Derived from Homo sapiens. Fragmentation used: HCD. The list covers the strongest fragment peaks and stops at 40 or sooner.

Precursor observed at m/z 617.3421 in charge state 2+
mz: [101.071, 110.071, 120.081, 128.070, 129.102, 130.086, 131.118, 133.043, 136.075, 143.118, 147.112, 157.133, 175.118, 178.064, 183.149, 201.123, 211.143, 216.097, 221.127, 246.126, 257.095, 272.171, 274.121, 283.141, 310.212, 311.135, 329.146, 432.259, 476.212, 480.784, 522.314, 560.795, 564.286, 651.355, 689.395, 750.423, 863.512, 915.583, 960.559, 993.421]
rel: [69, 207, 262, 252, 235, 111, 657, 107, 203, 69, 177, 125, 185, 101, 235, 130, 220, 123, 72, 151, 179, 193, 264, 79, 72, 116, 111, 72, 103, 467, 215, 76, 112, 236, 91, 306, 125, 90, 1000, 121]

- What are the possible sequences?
  1. LC(+57.02)PLVEHLPR [confident, 99%]

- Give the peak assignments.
  960.56 y8, 480.78 y8^2+, 750.42 y6, 274.12 b2, 651.36 y5, 183.15 internal-PL-CO, 211.14 internal-PL, 522.31 y4, 110.07 imm(H), 272.17 y2, 175.12 y1, 246.13 a2, 863.51 y7, 133.04 imm(C(cam)), 689.40 internal-PLVEHL, 560.80 y9^2+, 432.26 y7^2+, 310.21 internal-PLV

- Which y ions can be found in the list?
  y1, y2, y4, y5, y6, y7, y8 and y9.